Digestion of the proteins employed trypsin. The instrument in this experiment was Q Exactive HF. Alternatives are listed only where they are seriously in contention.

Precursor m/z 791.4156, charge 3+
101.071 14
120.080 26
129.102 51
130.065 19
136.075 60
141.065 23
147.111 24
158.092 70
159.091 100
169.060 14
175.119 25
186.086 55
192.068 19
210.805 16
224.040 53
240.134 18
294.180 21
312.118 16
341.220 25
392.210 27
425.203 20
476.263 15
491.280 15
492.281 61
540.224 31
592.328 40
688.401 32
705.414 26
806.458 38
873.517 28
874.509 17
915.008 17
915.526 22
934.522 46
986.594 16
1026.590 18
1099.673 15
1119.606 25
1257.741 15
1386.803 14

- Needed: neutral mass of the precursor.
  2371.225 Da, where the mass equals 3 times (m/z − 1.00728).

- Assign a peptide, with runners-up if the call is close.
  NAGGEDPTMLESALIGKPVPTFK
Est. probability: 0.90

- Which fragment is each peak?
  immonium F at 120.080, y1-H2O at 129.102, y1 at 147.111, a2 at 158.092, b2-NH3 at 169.060, b2 at 186.086, y2 at 294.180, y4 at 492.281, y6 at 688.401, y8 at 873.517, y17²⁺ at 915.008, y9 at 986.594, y10 at 1099.673, y12 at 1257.741, y13 at 1386.803